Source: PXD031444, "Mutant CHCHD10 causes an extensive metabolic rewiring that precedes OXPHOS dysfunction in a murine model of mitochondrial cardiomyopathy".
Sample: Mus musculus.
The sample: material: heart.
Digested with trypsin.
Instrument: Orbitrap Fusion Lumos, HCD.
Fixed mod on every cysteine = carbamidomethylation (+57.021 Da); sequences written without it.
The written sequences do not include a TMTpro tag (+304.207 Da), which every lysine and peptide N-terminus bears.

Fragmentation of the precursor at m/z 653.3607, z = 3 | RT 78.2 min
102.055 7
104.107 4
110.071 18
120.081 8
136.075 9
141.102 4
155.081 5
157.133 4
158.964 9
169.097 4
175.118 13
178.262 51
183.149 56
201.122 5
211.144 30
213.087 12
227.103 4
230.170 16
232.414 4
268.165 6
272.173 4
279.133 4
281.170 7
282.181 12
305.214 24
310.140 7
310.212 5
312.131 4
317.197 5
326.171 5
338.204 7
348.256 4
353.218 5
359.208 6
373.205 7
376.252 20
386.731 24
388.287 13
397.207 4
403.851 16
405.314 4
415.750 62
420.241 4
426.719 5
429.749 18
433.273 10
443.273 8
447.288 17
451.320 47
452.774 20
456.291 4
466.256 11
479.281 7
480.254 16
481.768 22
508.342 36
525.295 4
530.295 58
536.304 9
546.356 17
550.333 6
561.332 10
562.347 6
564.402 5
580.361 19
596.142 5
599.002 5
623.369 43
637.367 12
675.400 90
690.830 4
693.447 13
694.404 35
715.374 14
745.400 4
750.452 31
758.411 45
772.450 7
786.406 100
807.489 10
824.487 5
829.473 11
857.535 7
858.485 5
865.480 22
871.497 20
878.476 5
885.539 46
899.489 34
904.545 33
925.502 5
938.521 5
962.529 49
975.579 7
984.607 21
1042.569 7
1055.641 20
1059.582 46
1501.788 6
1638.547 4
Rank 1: AANN(-17.03)GALPPDLSYIVR - 0.70
Assignments:
ion	m/z
b(6)	786.41
y(9)^2	530.30
y(8)	962.53
y(9)	1059.58
a(6)	758.41
b(7)	899.49
y(6)	750.45
cleaved tag	305.21
y(8)^2	481.77
y(7)	865.48
a(7)	871.50
b(1)	376.25
b(2)	447.29
b(5)	715.37
y(1)	175.12
internal-ALP	282.18
y(5)	637.37
b(3)	561.33
Y immonium	136.08
internal-PPD	310.14
y(4)	550.33
internal-PDL	326.17
a(1)	348.26